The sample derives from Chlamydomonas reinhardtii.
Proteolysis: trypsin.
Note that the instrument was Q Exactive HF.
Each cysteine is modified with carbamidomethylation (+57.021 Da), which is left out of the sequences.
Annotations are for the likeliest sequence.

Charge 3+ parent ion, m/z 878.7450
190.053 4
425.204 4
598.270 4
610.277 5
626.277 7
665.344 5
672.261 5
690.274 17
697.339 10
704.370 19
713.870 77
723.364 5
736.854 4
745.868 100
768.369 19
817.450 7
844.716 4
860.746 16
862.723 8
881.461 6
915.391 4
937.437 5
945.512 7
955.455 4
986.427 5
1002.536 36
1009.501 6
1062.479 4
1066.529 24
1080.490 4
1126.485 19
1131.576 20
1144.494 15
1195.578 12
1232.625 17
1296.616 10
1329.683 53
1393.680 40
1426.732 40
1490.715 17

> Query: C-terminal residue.
Arginine, symbol R.

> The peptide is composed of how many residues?
26 residues long.

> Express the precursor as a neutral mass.
Applying (m/z − 1.00728) × 3 yields 2633.213 Da.

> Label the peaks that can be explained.
598.270 y4; 768.369 y6 +GI; 881.461 y7 +I; 1009.501 y9 +GA; 1066.529 y10 +G; 1195.578 y11 +E; 1296.616 y12 +T; 1393.680 y13 +P; 697.339 y13^2; 1490.715 y14 +P; 745.868 y14^2; 190.053 b1 +[+42.0106]-M[+15.9949]; 690.274 b6; 915.391 b9 +PGA; 986.427 b10 +A; 1144.494 b12 +GT; 704.370 y6-CH4SO; 945.512 y9-CH4SO; 1002.536 y10-CH4SO; 1131.576 y11-CH4SO; 1232.625 y12-CH4SO; 1329.683 y13-CH4SO; 665.344 y13-CH4SO^2; 1426.732 y14-CH4SO; 713.870 y14-CH4SO^2; 736.854 y14-H2O^2; 626.277 b6-CH4SO; 672.261 b6-H2O; 1080.490 b12-CH4SO; 1126.485 b12-H2O; 425.204 internal-PPTE

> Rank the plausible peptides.
1) [+42.0106]-M[+15.9949]EDGKAPGAAGTPPTEGGAIGIM[+15.9949]FER, probability 0.99

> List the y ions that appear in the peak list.
y4, y6, y7, y9, y10, y11, y12, y13 and y14.

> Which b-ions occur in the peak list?
b1, b6, b9, b10 and b12.

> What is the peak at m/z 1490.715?
m/z 1490.715 represents y14, namely the last 14 residues (PPTEGGAIGIMFER), charge 1+.